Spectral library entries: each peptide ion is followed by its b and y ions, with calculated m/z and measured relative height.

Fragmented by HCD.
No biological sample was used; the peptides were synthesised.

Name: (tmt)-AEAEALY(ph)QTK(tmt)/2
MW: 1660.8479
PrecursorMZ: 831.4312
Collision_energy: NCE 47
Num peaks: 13
301.207 76 b1
376.276 47 y1
430.250 100 b2
477.323 24 y2
501.287 41 b3
605.382 11 y3
630.330 71 b4
701.367 51 b5
814.451 17 b6
848.412 4 y4
961.496 2 y5
1032.533 2 y6
1057.480 3 b7

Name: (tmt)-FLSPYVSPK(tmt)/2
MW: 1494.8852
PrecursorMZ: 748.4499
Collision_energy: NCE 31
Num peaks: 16
376.276 21 y1
377.239 59 b1
460.276 3 y6^2
473.328 100 y2
490.323 59 b2
560.361 61 y3
577.355 93 b3
659.429 16 y4
674.407 1 b4
822.492 6 y5
837.471 14 b5
919.545 59 y6
936.539 18 b6
1006.577 26 y7
1023.571 16 b7
1119.661 11 y8

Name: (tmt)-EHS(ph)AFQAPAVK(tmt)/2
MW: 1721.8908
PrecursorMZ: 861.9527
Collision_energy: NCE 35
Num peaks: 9
359.213 58 b1
376.276 77 y1
475.344 24 y2
496.272 32 b2
643.434 100 y4
714.471 30 y5
842.530 11 y6
989.598 13 y7
1060.635 9 y8

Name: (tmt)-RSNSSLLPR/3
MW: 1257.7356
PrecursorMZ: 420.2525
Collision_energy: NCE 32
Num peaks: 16
175.119 100 y1
193.639 7 b1^2
272.172 57 y2
294.177 6 b3^2
381.209 25 b5^2
385.256 35 y3
437.751 53 b6^2
494.293 37 b7^2
498.340 46 y4
542.819 8 b8^2
585.372 35 y5
672.404 12 y6
761.410 6 b5
786.447 7 y7
873.479 10 y8
874.494 17 b6

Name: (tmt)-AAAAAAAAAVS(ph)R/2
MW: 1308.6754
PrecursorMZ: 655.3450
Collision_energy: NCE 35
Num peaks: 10
175.119 95 y1
301.207 86 b1
372.244 67 b2
443.282 69 b3
514.319 61 b4
585.356 79 b5
656.393 100 b6
727.430 83 b7
798.467 65 b8
869.504 56 b9

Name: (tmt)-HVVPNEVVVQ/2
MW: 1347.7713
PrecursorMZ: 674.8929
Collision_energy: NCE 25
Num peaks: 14
147.076 8 y1
246.145 12 y2
345.213 2 y3
388.734 1 b5^2
453.256 53 b6^2
466.298 3 b2
502.790 100 b7^2
552.324 71 b8^2
565.366 28 b3
601.858 11 b9^2
905.504 4 b6
1004.573 8 b7
1103.641 9 b8
1202.709 2 b9

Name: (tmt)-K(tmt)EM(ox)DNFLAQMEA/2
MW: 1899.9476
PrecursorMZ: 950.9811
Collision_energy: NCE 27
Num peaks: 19
219.098 3 y2
350.138 9 y3
478.197 6 y4
549.234 3 y5
587.428 3 b1
620.326 18 b6^2
676.868 43 b7^2
712.386 49 b8^2
716.471 3 b2
776.416 100 b9^2
841.936 37 b10^2
906.457 55 b11^2
923.429 1 y8
978.533 7 b4
1092.576 2 b5
1239.644 4 b6
1352.728 7 b7
1423.766 7 b8
1551.824 2 b9

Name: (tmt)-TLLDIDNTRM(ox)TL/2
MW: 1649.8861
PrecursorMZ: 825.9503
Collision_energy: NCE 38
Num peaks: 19
132.102 2 y1
233.150 8 y2
331.218 58 b1
380.185 2 y3
444.302 47 b2
557.386 29 b3
636.361 24 b9^2
660.845 2 y11^2
672.413 100 b4
709.879 1 b10^2
751.377 11 y6
866.404 2 y7
900.524 51 b6
979.488 6 y8
1014.567 11 b7
1094.515 2 y9
1115.615 9 b8
1207.599 2 y10
1320.683 2 y11

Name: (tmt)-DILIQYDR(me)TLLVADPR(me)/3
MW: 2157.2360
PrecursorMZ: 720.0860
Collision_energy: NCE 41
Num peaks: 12
189.135 26 y1
286.187 100 y2
345.197 15 b1
458.281 7 b2
571.365 8 b3
684.449 4 b4
737.927 2 b10^2
794.469 2 b11^2
812.508 3 b5
844.003 1 b12^2
937.035 4 b14^2
1090.598 1 b7

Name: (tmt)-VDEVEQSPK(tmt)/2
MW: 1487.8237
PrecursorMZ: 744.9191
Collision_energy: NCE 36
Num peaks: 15
329.239 28 b1
376.276 28 y1
444.266 49 b2
473.328 100 y2
560.361 35 y3
573.308 44 b3
672.377 25 b4
688.419 21 y4
801.419 46 b5
817.462 29 y5
916.530 21 y6
929.478 41 b6
1016.510 44 b7
1045.573 26 y7
1160.600 31 y8

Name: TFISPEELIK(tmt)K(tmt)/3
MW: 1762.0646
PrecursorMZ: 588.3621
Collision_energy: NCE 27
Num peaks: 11
249.123 38 b2
362.207 12 b3
376.276 4 y1
423.812 4 y3^2
449.239 8 b4
480.355 4 y4^2
544.876 4 y5^2
609.397 4 y6^2
657.924 100 y7^2
701.440 85 y8^2
757.982 50 y9^2